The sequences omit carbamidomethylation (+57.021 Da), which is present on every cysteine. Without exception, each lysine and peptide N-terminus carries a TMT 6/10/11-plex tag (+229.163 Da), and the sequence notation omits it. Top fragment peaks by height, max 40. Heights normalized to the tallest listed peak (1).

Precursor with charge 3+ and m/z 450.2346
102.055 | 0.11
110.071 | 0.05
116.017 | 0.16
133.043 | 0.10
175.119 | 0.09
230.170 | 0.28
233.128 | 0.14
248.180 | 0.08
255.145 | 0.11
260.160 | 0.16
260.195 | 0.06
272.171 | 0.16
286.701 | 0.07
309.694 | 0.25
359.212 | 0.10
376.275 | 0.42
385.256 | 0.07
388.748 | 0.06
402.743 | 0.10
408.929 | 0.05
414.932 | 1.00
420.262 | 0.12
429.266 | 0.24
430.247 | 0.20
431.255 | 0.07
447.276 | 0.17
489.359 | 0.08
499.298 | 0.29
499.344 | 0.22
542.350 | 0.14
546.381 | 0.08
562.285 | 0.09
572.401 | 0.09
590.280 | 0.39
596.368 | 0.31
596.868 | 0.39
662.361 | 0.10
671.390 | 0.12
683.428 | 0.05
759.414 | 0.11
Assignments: 102.055 [imm E], 133.043 [imm C(cam)], 175.119 [y1], 230.170 [cleaved tag], 255.145 [y2-NH3], 272.171 [y2], 359.212 [b1], 385.256 [y3], 430.247 [b2], 499.298 [y4], 562.285 [a3], 590.280 [b3], 662.361 [y5], 759.414 [y6]
Ranked matches:
#1 EACPYNIPR (99%)
Modifications: only the fixed ones; Share of listed intensity explained: 32%; Bond coverage: 8 of 8; Protein match: Formate dehydrogenase (DQK91_15335, A0A6P1ZEJ8); Protein positions: 122-130; Organism: Oceanidesulfovibrio marinus; Measured neutral mass: 1347.682 Da

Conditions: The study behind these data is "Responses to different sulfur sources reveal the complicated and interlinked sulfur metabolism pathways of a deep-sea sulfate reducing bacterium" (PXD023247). The sample derives from Oceanidesulfovibrio marinus. Sample details: run type: fraction series; strain: CS1; material: cells. Peptides were generated by digestion with trypsin. Instrument: Q Exactive Plus, HCD.